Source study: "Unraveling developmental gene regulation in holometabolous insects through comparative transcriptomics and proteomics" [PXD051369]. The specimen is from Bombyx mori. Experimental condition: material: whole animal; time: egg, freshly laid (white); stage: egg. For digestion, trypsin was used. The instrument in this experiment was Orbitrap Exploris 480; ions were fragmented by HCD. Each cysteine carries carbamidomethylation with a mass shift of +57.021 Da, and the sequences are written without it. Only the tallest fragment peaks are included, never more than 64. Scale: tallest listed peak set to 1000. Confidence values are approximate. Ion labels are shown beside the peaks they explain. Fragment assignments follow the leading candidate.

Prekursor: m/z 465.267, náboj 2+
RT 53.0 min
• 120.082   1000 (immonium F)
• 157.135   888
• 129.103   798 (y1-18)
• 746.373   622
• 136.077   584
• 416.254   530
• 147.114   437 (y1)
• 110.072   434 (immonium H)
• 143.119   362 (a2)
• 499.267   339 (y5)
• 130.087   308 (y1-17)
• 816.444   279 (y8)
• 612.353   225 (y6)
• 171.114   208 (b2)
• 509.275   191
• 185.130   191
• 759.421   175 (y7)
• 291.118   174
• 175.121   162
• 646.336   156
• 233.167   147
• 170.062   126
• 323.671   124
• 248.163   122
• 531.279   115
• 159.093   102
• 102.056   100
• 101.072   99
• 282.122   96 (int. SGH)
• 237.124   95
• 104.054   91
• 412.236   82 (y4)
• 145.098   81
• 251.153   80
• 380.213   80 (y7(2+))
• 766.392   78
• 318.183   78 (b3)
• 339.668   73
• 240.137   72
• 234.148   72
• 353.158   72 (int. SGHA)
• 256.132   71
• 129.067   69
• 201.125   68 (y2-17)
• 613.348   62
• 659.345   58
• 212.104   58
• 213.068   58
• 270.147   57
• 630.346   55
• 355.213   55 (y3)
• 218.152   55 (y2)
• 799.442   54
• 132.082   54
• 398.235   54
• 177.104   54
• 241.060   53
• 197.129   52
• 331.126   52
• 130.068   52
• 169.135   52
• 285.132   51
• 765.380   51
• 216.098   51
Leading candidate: LGFISGHAK (near certain)
Mods: none
Molecular formula: C43H68N12O11
Calculated mass: 928.5131 Da
Bonds covered: 8 of 8
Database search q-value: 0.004
Species: Bombyx mori
Neutral mass: 928.519 Da
Peptide ends: one end was not made by the enzyme